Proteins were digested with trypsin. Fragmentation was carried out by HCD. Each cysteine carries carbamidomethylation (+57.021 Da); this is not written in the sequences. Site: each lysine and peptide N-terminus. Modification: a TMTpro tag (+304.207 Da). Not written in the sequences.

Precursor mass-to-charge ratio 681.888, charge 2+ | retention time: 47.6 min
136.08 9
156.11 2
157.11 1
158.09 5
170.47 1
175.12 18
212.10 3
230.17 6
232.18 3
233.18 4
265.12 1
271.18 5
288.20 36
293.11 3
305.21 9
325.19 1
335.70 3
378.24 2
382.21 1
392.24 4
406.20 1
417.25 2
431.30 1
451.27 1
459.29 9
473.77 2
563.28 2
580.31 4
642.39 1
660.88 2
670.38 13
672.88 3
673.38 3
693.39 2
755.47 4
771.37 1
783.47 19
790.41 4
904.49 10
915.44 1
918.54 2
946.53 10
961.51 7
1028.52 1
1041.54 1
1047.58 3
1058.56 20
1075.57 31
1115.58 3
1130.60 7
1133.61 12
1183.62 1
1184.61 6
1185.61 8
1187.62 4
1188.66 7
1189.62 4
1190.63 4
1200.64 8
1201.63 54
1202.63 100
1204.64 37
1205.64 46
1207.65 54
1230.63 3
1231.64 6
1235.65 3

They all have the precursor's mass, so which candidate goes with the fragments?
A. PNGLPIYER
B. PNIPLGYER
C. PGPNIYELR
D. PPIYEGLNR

C, PGPNIYELR. How many b and y ions does each candidate match? 5 for A, 3 for B, 13 for C and 3 for D.

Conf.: 99%
Peak identities: imm. Y 136.08, y1-H2O+ 157.11, y1-NH3+ 158.09, y1+ 175.12, y2-NH3+ 271.18, y2+ 288.20, tag ion 305.21, int. PNI 325.19, int. GPNI 382.21, int. IYE 406.20, y3+ 417.25, a2+ 431.30, b2+ 459.29, y4-NH3+ 563.28, y4+ 580.31, a4+ 642.39, b4+ 670.38, p-H2O++ 672.88, p-NH3++ 673.38, y5+ 693.39, a5+ 755.47, b5+ 783.47, y6-NH3+ 790.41, y7+ 904.49, a6+ 918.54, b6+ 946.53, y8+ 961.51, a7+ 1047.58, b7+ 1075.57, b8+ 1188.66